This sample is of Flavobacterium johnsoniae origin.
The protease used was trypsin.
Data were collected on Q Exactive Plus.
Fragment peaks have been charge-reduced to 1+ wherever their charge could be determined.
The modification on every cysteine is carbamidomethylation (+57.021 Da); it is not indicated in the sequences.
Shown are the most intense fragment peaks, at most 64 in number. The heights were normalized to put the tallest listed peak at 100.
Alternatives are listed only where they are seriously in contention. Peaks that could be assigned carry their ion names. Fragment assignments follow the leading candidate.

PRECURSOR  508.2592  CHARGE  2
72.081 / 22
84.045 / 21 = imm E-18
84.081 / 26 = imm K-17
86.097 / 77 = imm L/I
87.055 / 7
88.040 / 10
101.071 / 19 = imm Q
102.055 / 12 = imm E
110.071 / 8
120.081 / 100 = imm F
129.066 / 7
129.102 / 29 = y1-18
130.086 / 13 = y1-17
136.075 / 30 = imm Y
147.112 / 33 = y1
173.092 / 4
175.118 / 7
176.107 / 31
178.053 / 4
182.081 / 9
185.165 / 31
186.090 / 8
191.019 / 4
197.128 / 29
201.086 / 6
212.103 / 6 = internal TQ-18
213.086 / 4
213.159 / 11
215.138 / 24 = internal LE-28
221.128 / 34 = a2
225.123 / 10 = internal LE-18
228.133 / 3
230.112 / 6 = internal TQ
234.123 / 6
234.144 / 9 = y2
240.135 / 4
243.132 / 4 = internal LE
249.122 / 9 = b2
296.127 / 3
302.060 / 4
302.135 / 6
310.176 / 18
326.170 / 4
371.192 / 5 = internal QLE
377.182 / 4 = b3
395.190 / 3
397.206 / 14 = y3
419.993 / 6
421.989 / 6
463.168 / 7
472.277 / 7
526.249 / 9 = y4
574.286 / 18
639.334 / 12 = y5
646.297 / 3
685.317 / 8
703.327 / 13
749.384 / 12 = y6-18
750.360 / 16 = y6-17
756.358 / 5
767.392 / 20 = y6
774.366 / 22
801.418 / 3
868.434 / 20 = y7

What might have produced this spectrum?
#1 FTQLEYSK 0.99

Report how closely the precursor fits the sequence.
The calculated m/z comes out at 508.2584, for an error of +1.6 ppm.

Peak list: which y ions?
y1, y2, y3, y4, y5, y6 and y7.